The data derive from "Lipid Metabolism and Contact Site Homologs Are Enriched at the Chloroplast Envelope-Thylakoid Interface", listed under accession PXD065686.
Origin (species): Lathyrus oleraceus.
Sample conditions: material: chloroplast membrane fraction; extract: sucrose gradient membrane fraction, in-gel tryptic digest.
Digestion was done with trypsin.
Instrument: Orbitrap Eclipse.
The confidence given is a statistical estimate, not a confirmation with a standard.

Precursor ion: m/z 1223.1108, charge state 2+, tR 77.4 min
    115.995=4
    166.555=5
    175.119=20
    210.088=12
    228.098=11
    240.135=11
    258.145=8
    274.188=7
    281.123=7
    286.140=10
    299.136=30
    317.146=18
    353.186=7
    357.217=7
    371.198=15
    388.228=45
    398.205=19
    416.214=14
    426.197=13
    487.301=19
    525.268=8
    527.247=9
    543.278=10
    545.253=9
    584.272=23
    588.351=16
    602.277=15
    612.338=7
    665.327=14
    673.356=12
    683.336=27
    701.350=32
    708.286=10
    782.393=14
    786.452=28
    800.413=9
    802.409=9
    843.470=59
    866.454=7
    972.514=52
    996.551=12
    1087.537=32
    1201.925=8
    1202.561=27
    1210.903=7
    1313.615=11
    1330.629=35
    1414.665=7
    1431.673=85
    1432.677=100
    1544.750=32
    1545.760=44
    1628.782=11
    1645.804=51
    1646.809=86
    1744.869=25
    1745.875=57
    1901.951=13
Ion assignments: 175.12 (y1), 228.10 (b3-H2O), 240.14 (internal SAV-H2O), 258.15 (internal SAV), 274.19 (y2), 286.14 (internal VEG), 299.14 (b4-H2O), 317.15 (b4), 371.20 (y3-NH3), 388.23 (y3), 398.21 (b5-H2O), 416.21 (b5), 487.30 (y4), 527.25 (b6-H2O), 545.25 (b6), 584.27 (b7-H2O), 588.35 (y5), 602.28 (b7), 612.34 (internal PTTVNV), 673.36 (a8), 683.34 (b8-H2O), 701.35 (b8), 782.39 (b9-H2O), 786.45 (y7), 800.41 (b9), 843.47 (y8), 972.51 (y9), 996.55 (b11-H2O), 1087.54 (y10), 1202.56 (y11), 1313.62 (y12-NH3), 1330.63 (y12), 1414.67 (y13-NH3), 1431.67 (y13), 1432.68 (y13 M+1), 1544.75 (y14), 1545.76 (y14 M+1), 1628.78 (y15-NH3), 1645.80 (y15), 1646.81 (y15 M+1), 1744.87 (y16)
Top candidate: GTSAVEGVVTLTQDDEGPTTVNVR, probability 0.99
Explained intensity: 85% | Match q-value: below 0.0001